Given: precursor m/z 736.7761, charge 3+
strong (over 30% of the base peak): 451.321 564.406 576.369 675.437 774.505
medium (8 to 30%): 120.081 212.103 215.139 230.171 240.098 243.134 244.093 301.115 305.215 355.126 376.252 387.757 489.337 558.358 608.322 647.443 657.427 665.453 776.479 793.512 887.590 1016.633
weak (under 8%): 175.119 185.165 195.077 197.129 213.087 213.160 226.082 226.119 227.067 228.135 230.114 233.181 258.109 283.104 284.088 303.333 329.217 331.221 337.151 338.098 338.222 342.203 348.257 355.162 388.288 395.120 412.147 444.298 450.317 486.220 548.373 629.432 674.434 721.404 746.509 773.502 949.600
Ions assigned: int VL-CO at 185.165 | int TL-H2O at 197.129 | int QT-H2O at 212.103 | int VL at 213.160 | int TL at 215.139 | int VQ at 228.135 | int QT at 230.114 | int EQ-H2O at 240.098 | int LE at 243.134 | int QD at 244.093 | int EQ at 258.109 | int QDG at 301.115 | intact tag at 305.215 | int VLE at 342.203 | a1 at 348.257 | b1 at 376.252 | y1 at 451.321 | int LEQD at 486.220 | b2 at 489.337 | a3 at 548.373 | b3-H2O at 558.358 | y2 at 564.406 | b3 at 576.369 | y3-H2O at 647.443 | b4-H2O at 657.427 | y3 at 665.453 | b4 at 675.437 | a5 at 746.509 | b5 at 774.505 | y4-NH3 at 776.479 | y4 at 793.512 | b6 at 887.590 | y6 at 949.600 | b7 at 1016.633
Likeliest peptide: [TMTpro]-ALSVVLEQDGVQTLK[TMTpro]
P(correct): 0.99
Modified residues: a TMTpro tag on the N-terminus and a TMTpro tag on K15
Formula: C86[13C]14H172N20[15N]4O30
Monoisotopic mass: 2207.3022 Da
Mass error: +1.9 ppm
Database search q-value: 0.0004
Order not shown by the fragments: Q8-D9, G10-V11

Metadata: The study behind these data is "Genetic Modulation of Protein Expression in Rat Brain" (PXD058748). Sample organism: Rattus norvegicus. Recorded for this sample: material: whole brain. The peptides come from proteins digested with trypsin. Which instrument and fragmentation? Orbitrap Fusion and HCD.